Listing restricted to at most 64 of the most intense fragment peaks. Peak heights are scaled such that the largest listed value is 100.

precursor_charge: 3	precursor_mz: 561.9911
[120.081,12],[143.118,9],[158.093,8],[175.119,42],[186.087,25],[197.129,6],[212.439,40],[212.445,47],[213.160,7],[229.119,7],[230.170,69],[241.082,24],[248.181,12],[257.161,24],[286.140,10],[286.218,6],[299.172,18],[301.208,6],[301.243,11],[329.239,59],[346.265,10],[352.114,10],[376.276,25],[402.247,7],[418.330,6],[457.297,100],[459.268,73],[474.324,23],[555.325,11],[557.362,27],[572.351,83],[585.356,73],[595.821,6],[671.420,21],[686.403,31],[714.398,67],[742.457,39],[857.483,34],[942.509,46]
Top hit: (tmt)-VQQEIDAVIGQVR
Estimated probability: 0.99
Other contenders: nothing close
PTMs: a TMT 6/10/11-plex tag on the N-terminus; Elemental formula: C70[13C]4H127N20[15N]O23; Precursor error: -0.2 ppm; Precursor neutral mass: 1682.951 Da; Order not shown by the fragments: Q11-V12
Labelled peaks:
- y1, 175.119
- y3, 402.247
- y4, 459.268
- y5, 572.351
- y6, 671.420
- y7, 742.457
- y8, 857.483
- b1, 329.239
- b2, 457.297
- b3, 585.356
- b4, 714.398
- b6, 942.509
- y1-NH3, 158.093
- y2-NH3, 257.161
- y5-NH3, 555.325
- a1, 301.243
- a3, 557.362
- a4, 686.403
- internal GQ, 186.087
- internal VI, 213.160
- internal ID, 229.119
- internal DAV, 286.140
- internal IGQ, 299.172
- whole tag, 230.170

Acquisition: The sample was taken from Mus musculus. Proteins were subjected to digestion with trypsin. The instrument in this experiment was Q Exactive HF.